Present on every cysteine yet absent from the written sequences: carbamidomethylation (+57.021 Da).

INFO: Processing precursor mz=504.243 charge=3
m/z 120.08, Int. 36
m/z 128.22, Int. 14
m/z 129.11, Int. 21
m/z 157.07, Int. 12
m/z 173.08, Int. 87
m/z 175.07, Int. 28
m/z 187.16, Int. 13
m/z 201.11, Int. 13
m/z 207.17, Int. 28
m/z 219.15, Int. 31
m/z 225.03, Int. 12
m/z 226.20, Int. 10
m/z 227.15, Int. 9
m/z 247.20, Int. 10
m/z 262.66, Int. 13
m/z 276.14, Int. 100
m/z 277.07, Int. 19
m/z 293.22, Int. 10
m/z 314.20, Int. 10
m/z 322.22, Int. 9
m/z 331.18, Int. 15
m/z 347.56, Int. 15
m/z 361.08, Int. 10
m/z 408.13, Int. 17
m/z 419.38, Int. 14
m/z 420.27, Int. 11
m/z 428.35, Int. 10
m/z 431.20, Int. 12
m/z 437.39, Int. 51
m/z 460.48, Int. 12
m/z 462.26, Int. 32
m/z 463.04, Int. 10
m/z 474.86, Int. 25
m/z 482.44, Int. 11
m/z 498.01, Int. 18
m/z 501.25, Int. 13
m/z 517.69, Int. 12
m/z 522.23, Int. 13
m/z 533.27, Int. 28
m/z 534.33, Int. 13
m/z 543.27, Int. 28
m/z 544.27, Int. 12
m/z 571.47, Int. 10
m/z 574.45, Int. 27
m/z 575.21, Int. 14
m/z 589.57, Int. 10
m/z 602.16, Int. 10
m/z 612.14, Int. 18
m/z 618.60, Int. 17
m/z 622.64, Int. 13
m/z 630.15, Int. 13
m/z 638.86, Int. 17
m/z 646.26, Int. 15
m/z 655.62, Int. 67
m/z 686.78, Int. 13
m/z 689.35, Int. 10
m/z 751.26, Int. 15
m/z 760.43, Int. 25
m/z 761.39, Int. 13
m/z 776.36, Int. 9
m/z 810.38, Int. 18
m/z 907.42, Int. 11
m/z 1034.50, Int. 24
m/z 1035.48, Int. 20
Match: KM(ox)PQSFDQAMGVR, almost certain
Mods: oxidation on M2
Formula: C63H103N19O20S2
Calculated mass: 1509.7068 Da
Bond coverage: 7 of 12
Order taken from the database: K1-M2, S5-F6, D7-Q8, M10-V12
Annotated peaks:
276.14 b2
120.08 immonium F
462.26 y4
533.27 y5
175.07 y1
618.60 y11++
331.18 y3 or y6++
501.25 b4
534.33 y5 isotope
187.16 b3++
314.20 y3-NH3
776.36 y7

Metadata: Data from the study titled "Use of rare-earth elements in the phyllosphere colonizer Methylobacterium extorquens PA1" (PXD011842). The sample is from Methylorubrum extorquens PA1. Conditions of this sample: strain: PA1; material: bacterial cells. The proteins underwent trypsin digestion. Note that the data were acquired on Orbitrap Fusion with HCD fragmentation. Fragments were measured at unit resolution, so match them within 0.5 m/z.